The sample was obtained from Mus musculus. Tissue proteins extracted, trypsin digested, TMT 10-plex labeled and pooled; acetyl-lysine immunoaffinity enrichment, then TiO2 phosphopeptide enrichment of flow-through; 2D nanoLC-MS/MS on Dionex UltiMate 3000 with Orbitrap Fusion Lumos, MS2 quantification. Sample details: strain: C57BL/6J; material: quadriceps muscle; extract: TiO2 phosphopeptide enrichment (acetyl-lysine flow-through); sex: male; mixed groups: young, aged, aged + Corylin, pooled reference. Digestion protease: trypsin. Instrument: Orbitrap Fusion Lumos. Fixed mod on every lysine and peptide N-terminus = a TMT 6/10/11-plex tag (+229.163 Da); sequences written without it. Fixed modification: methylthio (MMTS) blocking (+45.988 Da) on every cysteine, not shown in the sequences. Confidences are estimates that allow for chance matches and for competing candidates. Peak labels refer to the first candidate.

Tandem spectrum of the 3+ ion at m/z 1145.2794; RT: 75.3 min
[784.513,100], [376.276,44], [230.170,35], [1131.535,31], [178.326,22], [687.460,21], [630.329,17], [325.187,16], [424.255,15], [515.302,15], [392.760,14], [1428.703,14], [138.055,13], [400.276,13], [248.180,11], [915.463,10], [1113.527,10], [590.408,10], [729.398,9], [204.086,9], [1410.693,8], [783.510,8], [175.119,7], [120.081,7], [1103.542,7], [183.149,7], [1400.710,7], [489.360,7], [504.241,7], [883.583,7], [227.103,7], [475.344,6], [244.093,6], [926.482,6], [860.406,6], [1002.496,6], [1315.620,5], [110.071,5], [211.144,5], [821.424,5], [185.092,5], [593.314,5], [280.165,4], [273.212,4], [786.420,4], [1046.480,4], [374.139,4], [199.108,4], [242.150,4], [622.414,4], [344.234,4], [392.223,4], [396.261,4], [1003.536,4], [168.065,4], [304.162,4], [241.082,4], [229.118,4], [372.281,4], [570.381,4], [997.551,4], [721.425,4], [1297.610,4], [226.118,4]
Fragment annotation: [(376.276, "y1"), (489.360, "y2"), (590.408, "y3"), (687.460, "y4"), (344.234, "y4^2+"), (784.513, "y5"), (392.760, "y5^2+"), (883.583, "y6"), (400.276, "b2"), (515.302, "b3"), (630.329, "b4"), (729.398, "b5"), (786.420, "b6"), (915.463, "b7"), (1002.496, "b8"), (1131.535, "b9"), (1315.620, "b11"), (1428.703, "b12"), (1113.527, "b9-H2O"), (1297.610, "b11-H2O"), (1410.693, "b12-H2O"), (273.212, "a1"), (372.281, "a2"), (1103.542, "a9"), (1400.710, "a12"), (183.149, "internal LP-CO"), (185.092, "internal PS"), (199.108, "internal PT"), (211.144, "internal LP"), (227.103, "internal EP"), (229.118, "internal EV"), (242.150, "internal IQ"), (244.093, "internal QD"), (325.187, "internal PLN"), (424.255, "internal PLNV"), (230.170, "intact tag")]
Peptide: AVN[+0.9840]DVGESEPSLPLNVVIQDDEVPPTIK
Confidence: 99%
Precursor mass error: -3.4 ppm | Share of listed intensity explained: 74% | Source protein: Titin (Ttn, A2ASS6) | Residues: 17160-17187 | Species: Mus musculus | Observed mass: 3432.816 Da | Stretches of unproven order: A1-V2, P10-S11, P13-E22